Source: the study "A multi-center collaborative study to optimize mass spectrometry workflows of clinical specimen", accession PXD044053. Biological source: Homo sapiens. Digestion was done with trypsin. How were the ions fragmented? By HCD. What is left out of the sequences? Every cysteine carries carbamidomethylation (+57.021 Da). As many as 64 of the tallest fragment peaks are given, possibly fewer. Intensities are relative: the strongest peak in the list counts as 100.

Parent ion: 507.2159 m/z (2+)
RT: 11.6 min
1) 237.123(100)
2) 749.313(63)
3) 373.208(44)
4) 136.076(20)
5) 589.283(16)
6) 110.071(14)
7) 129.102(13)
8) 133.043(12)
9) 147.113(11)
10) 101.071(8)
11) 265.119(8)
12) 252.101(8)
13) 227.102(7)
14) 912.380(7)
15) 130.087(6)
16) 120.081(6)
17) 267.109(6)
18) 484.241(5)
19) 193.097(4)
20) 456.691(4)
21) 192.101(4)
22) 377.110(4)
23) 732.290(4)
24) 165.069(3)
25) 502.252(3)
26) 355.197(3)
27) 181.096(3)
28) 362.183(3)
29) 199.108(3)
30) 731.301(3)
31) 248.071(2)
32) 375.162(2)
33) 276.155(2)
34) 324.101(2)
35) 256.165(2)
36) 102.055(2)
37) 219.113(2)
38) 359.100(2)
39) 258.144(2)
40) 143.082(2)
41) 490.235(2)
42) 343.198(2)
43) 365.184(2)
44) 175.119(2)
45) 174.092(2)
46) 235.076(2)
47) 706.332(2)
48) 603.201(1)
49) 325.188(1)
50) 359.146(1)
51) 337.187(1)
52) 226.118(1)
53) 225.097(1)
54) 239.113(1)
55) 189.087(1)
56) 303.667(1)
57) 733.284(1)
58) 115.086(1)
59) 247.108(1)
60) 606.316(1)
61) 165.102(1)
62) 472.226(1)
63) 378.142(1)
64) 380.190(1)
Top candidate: TYCSEPEK
Reliability: 0.99
Could also be: none
Modified residues: only the fixed ones; Monoisotopic mass: 1012.4172 Da; Mass error: +0.1 ppm; Matched intensity: 79%; Bond coverage: 7 of 7; Organism: Homo sapiens; Precursor neutral mass: 1012.417 Da; Residues the ladder does not order: none
Peak assignments: a2 at 237.123 | y6 at 749.313 | y3 at 373.208 | imm. Y at 136.076 | y5 at 589.283 | y1-H2O at 129.102 | imm. C(cam) at 133.043 | y1 at 147.113 | b2 at 265.119 | int EP at 227.102 | y7 at 912.380 | y1-NH3 at 130.087 | y4-H2O at 484.241 | y7^2 at 456.691 | int CSE at 377.110 | y6-NH3 at 732.290 | y4 at 502.252 | y3-H2O at 355.197 | int EP-CO at 199.108 | y6-H2O at 731.301 | int CS at 248.071 | y6^2 at 375.162 | y2 at 276.155 | int YC at 324.101 | imm. E at 102.055 | int CSE-H2O at 359.100 | y2-H2O at 258.144 | b2-H2O at 247.108